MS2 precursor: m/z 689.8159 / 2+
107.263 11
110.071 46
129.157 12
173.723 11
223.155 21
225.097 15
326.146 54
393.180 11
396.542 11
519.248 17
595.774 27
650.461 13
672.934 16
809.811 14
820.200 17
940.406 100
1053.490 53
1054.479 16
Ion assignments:
110.071	Imm-H
225.097	int(SH)
326.146	b_3+
519.248	y_4+
595.774	y_9++
940.406	y_7+
1053.490	y_8+
Possible sequences:
#1 TSHIEYETENR (90%)
Theoretical neutral mass: 1377.6161 Da
Precursor error: +0.9 ppm
Bond coverage: 4 of 10
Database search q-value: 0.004
Source protein: Elongation factor Tu (tuf, P56003)
Location: 65-75
Order taken from the database: T1-S2, E5-E7, T8-R11

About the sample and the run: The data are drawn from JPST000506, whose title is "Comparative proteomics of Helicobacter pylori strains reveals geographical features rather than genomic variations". Experimental condition: organism: Helicobacter pylori. Digestion protease: trypsin.